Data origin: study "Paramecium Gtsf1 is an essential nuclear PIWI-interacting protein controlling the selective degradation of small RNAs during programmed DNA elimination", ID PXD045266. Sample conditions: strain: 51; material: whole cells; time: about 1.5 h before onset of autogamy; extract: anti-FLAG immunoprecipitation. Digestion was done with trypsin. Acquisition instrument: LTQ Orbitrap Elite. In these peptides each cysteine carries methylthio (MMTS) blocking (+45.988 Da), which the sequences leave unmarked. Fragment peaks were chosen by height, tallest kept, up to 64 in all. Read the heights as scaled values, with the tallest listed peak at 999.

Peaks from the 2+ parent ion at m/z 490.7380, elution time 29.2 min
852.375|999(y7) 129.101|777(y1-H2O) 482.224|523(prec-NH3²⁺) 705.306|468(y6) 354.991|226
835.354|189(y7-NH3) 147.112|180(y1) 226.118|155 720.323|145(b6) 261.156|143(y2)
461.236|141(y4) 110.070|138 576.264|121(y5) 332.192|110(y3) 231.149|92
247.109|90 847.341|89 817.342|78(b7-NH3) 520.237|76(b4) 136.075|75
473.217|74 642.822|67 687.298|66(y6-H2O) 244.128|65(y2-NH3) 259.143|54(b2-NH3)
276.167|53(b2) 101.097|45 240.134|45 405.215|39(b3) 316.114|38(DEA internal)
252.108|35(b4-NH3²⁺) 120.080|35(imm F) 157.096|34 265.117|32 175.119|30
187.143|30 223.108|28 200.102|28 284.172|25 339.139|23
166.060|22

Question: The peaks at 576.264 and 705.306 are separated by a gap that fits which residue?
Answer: Gap 129.042: glutamate (E), residue mass 129.043.

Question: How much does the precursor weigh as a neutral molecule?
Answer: 979.461 Da, calculated as (m/z − 1.00728) × 2.

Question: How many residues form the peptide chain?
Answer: 8 residues in total.

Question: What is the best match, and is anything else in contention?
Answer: KFEDEANK
Conf.: 99%

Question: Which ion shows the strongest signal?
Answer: Peak m/z 852.375 -> y7: the last 7 residues (FEDEANK), charge 1+.

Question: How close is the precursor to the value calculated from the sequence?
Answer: Calculated m/z: 490.7378; error: +0.4 ppm.

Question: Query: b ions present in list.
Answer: b2, b3, b4 and b6.

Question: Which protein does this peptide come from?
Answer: Tr-type G domain-containing protein (POCTA_138.1.T1170149, A0A8S1XCX6, Paramecium octaurelia), residues 41 to 48 (shared; other genes: 2).